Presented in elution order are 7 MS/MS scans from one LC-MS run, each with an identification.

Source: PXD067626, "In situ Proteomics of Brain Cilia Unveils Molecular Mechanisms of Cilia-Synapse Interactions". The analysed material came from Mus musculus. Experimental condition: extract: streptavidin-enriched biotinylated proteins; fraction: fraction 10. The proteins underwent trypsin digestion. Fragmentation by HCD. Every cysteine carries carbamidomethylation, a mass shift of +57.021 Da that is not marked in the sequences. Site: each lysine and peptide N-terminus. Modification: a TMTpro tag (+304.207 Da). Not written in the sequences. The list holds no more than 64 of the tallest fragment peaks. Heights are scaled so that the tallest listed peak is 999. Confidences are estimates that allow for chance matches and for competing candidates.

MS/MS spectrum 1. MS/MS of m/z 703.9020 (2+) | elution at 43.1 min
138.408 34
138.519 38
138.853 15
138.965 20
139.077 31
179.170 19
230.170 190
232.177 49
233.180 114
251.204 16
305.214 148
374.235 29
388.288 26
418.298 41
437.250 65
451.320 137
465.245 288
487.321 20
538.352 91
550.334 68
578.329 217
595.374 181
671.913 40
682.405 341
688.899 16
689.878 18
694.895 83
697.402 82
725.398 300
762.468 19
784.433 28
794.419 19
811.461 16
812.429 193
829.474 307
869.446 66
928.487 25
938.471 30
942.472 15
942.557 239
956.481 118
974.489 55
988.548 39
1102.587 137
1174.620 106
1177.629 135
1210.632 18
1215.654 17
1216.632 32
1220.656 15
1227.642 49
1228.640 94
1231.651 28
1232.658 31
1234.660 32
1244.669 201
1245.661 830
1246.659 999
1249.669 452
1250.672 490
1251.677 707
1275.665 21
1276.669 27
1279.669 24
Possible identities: {"CLFSGSK": 0.99}
Chemical formula: C50[13C]14H105N11[15N]4O17S
Intensity explained: 37%
Bond coverage: 6 of 6
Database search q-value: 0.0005
Protein's organism: Mus musculus
Assignments: whole tag 305.214 | a_1 437.250 | y_1 451.320 | b_1 465.245 | y_2 538.352 | a_2 550.334 | b_2 578.329 | y_3 595.374 | y_4 682.405 | prec-H2O++ 694.895 | a_3 697.402 | b_3 725.398 | a_4 784.433 | b_4-H2O 794.419 | y_5-H2O 811.461 | b_4 812.429 | y_5 829.474 | b_5 869.446 | a_6 928.487 | b_6-H2O 938.471 | y_6 942.557 | b_6 956.481

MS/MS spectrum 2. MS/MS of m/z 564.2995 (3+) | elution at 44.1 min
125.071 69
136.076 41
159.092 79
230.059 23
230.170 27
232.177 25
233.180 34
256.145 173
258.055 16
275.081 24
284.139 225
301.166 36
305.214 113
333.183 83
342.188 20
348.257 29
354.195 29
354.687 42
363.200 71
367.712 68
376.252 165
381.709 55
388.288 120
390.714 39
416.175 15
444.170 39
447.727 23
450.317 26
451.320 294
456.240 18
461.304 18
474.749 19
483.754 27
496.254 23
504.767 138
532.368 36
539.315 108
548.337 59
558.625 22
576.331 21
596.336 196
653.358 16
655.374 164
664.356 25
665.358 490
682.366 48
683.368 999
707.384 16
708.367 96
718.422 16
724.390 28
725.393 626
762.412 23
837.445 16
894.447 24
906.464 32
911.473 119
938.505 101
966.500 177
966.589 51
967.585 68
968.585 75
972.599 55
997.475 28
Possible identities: {"AYGSPWCNK": 0.99}
Chemical formula: C64[13C]14H117N15[15N]4O20S
Intensity explained: 79%
Bond coverage: 7 of 8
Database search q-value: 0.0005
Protein's organism: Mus musculus
Assignments: imm. Y 136.076 | imm. W 159.092 | internal PW-CO 256.145 | internal CN 275.081 | internal PW 284.139 | whole tag 305.214 | a_1 348.257 | y_3-NH3++ 354.687 | y_3++ 363.200 | b_1 376.252 | internal PWC 444.170 | y_4-NH3++ 447.727 | y_1 451.320 | y_4++ 456.240 | y_5-NH3++ 496.254 | y_5++ 504.767 | b_2 539.315 | y_2-NH3 548.337 | prec-NH3+++ 558.625 | b_3 596.336 | a_4 655.374 | b_4-H2O 665.358 | b_4 683.368 | y_3-H2O 707.384 | y_3-NH3 708.367 | y_3 725.393 | b_5-H2O 762.412 | y_4-NH3 894.447 | y_4 911.473 | a_6 938.505 | b_6 966.500

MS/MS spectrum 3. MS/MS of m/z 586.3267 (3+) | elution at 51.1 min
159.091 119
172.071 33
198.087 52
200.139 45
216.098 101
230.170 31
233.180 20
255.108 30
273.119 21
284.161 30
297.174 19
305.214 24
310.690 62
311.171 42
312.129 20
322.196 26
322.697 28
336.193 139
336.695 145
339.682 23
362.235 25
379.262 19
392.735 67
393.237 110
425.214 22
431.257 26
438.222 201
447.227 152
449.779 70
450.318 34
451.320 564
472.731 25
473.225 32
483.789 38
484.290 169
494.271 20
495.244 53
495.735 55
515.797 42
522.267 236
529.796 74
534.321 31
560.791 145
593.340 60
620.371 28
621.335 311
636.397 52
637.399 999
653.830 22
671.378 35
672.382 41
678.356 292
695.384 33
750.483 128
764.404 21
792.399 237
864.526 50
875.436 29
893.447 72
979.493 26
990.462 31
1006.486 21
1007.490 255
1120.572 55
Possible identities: {"GCVGNTNIWK": 0.99}
Chemical formula: C65[13C]14H127N17[15N]4O21S
Intensity explained: 64%
Bond coverage: 9 of 9
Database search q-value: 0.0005
Protein's organism: Mus musculus
Assignments: imm. W 159.091 | internal GN 172.071 | internal NT-H2O 198.087 | internal NT 216.098 | internal GNT-H2O 255.108 | internal GNT 273.119 | whole tag 305.214 | y_2-NH3++ 310.690 | b_1 362.235 | y_1 451.320 | a_2 494.271 | b_2 522.267 | a_3 593.340 | y_2-NH3 620.371 | b_3 621.335 | y_2 637.399 | b_4 678.356 | y_3 750.483 | a_5 764.404 | b_5 792.399 | y_4 864.526 | b_6-H2O 875.436 | b_6 893.447 | a_7 979.493 | b_7-NH3 990.462 | b_7 1007.490 | b_8 1120.572

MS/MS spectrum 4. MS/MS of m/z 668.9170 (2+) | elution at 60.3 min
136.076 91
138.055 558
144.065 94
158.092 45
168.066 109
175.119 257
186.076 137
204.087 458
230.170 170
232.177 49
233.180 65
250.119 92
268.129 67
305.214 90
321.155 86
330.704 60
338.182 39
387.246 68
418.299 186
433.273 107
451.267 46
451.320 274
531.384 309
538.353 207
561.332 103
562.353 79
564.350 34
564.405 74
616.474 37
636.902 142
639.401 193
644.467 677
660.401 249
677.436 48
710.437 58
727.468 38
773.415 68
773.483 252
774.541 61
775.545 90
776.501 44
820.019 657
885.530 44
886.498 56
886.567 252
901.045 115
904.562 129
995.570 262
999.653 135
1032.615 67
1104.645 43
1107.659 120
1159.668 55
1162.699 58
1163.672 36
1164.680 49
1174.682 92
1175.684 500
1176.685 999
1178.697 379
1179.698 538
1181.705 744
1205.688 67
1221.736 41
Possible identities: {"QQVLLLYR": 0.99}
Chemical formula: C56[13C]7H106N14[15N]2O15
Intensity explained: 18%
Bond coverage: 7 of 7
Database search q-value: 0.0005
Protein's organism: Mus musculus
Assignments: imm. Y 136.076 | y_1-NH3 158.092 | y_1 175.119 | whole tag 305.214 | y_2-NH3 321.155 | y_5-NH3++ 330.704 | y_2 338.182 | b_1 433.273 | y_3 451.267 | b_2 561.332 | y_4 564.350 | b_3 660.401 | y_5 677.436 | b_4 773.483 | y_6 776.501 | b_5 886.567 | y_7 904.562 | b_6 999.653

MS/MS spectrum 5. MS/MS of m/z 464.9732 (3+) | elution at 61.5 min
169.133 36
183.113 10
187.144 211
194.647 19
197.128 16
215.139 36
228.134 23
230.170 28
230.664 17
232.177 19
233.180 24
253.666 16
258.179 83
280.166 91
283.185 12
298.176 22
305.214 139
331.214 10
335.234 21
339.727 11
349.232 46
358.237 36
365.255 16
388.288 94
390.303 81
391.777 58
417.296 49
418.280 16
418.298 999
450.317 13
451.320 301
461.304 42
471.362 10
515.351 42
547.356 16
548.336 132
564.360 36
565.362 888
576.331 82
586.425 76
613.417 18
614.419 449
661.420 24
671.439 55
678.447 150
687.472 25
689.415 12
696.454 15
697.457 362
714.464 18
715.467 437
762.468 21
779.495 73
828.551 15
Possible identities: {"LPVTINK": 0.99}
Chemical formula: C52[13C]14H115N11[15N]4O16
Intensity explained: 85%
Bond coverage: 6 of 6
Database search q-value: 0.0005
Protein's organism: Mus musculus
Assignments: internal PV-CO 169.133 | internal TI-CO 187.144 | internal PV 197.128 | internal TI 215.139 | internal IN 228.134 | internal PVT-H2O 280.166 | y_2++ 283.185 | internal PVT 298.176 | whole tag 305.214 | y_3-NH3++ 331.214 | y_3++ 339.727 | a_1 390.303 | b_1 418.298 | y_1 451.320 | b_2 515.351 | y_2-H2O 547.356 | y_2-NH3 548.336 | y_2 565.362 | a_3 586.425 | b_3 614.419 | y_3-NH3 661.420 | y_3 678.447 | a_4 687.472 | b_4-H2O 697.457 | b_4 715.467 | y_4-NH3 762.468 | y_4 779.495 | b_5 828.551

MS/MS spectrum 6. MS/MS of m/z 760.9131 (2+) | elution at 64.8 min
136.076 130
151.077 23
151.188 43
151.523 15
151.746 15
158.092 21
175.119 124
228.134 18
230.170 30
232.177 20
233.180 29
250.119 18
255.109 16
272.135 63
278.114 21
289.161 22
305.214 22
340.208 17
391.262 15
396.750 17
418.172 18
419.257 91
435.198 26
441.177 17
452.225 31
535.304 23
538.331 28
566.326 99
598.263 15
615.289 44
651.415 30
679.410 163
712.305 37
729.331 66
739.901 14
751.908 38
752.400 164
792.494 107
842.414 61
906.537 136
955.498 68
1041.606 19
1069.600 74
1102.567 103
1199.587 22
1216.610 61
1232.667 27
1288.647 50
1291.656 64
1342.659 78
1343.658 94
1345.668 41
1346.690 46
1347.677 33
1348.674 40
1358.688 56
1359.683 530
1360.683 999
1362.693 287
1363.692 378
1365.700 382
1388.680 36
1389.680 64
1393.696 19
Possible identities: {"NFLINYYNR": 0.99}
Chemical formula: C65[13C]7H106N16[15N]2O18
Intensity explained: 34%
Bond coverage: 8 of 8
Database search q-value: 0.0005
Protein's organism: Mus musculus
Assignments: imm. Y 136.076 | y_1-NH3 158.092 | y_1 175.119 | y_2-NH3 272.135 | y_2 289.161 | whole tag 305.214 | a_1 391.262 | b_1 419.257 | y_3-NH3 435.198 | internal NYY 441.177 | y_3 452.225 | a_2 538.331 | b_2 566.326 | y_4-NH3 598.263 | y_4 615.289 | a_3 651.415 | b_3 679.410 | y_5-NH3 712.305 | y_5 729.331 | prec-H2O++ 751.908 | prec-NH3++ 752.400 | b_4 792.494 | y_6 842.414 | b_5 906.537 | y_7 955.498 | a_6 1041.606 | b_6 1069.600 | y_8 1102.567 | b_7 1232.667

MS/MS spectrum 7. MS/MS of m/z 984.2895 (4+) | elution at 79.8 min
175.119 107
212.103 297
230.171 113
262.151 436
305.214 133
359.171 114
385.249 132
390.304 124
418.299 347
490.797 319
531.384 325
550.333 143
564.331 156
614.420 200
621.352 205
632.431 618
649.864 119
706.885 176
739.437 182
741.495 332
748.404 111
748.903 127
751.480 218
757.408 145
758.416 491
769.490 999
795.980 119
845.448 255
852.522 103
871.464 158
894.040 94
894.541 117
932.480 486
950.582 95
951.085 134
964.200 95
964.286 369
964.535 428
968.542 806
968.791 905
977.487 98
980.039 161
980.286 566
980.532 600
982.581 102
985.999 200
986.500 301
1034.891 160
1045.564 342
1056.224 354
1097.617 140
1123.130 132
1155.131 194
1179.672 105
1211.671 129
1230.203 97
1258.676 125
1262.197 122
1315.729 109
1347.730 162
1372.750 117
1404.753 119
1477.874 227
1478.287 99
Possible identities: {"IITHPNFNGNTLDNDIM[+15.9949]LIKLSSPATLNSR": 0.99}
Chemical formula: C160[13C]14H287N43[15N]4O53S
Intensity explained: 66%
Bond coverage: 21 of 29
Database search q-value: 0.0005
Protein's organism: Sus scrofa
Assignments: y_1 175.119 | internal PN 212.103 | y_2 262.151 | whole tag 305.214 | y_3-NH3 359.171 | b_4++ 385.249 | a_1 390.304 | b_1 418.299 | b_6++ 490.797 | b_2 531.384 | b_7++ 564.331 | b_3-H2O 614.420 | b_8++ 621.352 | b_3 632.431 | b_9++ 649.864 | b_10++ 706.885 | y_11++ 739.437 | a_4 741.495 | b_11-H2O++ 748.404 | b_11-H2O++ iso1 748.903 | b_4-H2O 751.480 | b_11++ 757.408 | y_7 758.416 | b_4 769.490 | y_12++ 795.980 | y_8 845.448 | y_13++ 852.522 | b_13++ 871.464 | y_9 932.480 | y_15-CH4SO++ 950.582 | y_15-CH4SO++ iso1 951.085 | b_15-NH3++ 977.487 | prec-NH3++++ 980.039 | prec-NH3++++ iso1 980.286 | prec-NH3++++ iso2 980.532 | y_15++ 982.581 | b_15++ 985.999 | b_15++ iso1 986.500 | y_10 1045.564 | y_11 1477.874